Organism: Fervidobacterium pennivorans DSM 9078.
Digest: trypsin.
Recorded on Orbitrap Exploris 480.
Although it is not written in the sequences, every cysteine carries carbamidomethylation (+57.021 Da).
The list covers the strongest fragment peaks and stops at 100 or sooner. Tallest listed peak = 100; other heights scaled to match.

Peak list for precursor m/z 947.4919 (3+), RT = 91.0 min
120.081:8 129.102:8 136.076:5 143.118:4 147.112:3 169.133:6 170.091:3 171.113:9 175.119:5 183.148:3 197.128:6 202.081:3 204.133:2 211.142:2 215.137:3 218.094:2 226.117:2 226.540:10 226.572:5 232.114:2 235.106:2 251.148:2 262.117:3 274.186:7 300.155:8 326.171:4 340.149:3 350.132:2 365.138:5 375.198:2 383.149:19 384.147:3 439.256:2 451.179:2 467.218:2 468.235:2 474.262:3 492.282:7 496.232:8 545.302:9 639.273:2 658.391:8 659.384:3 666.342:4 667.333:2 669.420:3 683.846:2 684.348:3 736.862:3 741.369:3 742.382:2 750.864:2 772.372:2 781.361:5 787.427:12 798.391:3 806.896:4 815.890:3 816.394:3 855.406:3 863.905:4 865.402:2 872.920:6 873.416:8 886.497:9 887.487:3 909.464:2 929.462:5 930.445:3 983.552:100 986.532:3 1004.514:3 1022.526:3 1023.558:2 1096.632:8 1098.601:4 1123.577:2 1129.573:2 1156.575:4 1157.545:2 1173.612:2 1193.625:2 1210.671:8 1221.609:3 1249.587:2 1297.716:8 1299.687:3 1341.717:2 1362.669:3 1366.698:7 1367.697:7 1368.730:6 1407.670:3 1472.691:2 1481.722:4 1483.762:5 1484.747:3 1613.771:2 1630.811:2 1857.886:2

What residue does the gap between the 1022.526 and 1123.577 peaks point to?
The residue mass of threonine (T) is 101.048, which matches the gap of 101.051.

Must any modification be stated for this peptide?
The answer is yes: deamidation on Q20.

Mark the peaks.
* 175.119 = y1 +R
* 274.186 = y2 +V
* 474.262 = y4 +AE
* 545.302 = y5 +A
* 658.391 = y6 +I
* 787.427 = y7 +Q[Deamidated]
* 886.497 = y8 +V
* 983.552 = y9 +P
* 492.282 = y9++
* 1096.632 = y10 +L
* 1210.671 = y11 +N
* 1297.716 = y12 +S
* 1368.730 = y13 +A
* 1483.762 = y14 +D
* 742.382 = y14++
* 383.149 = b3 +NMH
* 496.232 = b4 +I
* 666.342 = b6 +GI
* 781.361 = b7 +D
* 909.464 = b8 +K
* 1022.526 = b9 +I
* 1123.577 = b10 +T
* 736.862 = b13++ +SFD
* 772.372 = b14++ +A
* 1630.811 = b15 +S
* 815.890 = b15++
* 872.920 = b16++ +N
* 1857.886 = b17 +L
* 929.462 = b17++
* 365.138 = b3-H2O
* 1613.771 = b15-NH3
* 806.896 = b15-H2O++
* 863.905 = b16-H2O++
* 218.094 = a2
* 468.235 = a4
* 143.118 = internal IG-CO
* 169.133 = internal PV-CO
* 171.113 = internal IG
* 183.148 = internal LP-CO
* 197.128 = internal PV
* 202.081 = internal SN
* 211.142 = internal LP
* 215.137 = internal IT
* 235.106 = internal SF
* 251.148 = internal HI
* 300.155 = internal AEV
* 326.171 = internal PVQ[Deamidated]
* 350.132 = internal SFD
* 439.256 = internal LPVQ[Deamidated]
* 451.179 = internal TSFD
* 120.081 = Imm-F
* 816.394 = b15++ 13C
* 873.416 = b16++ 13C

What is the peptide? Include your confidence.
NMHIGIDKITSFDASNLPVQ[Deamidated]IAAEVR (0.99)

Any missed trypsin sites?
Count: 1. Location: after K8.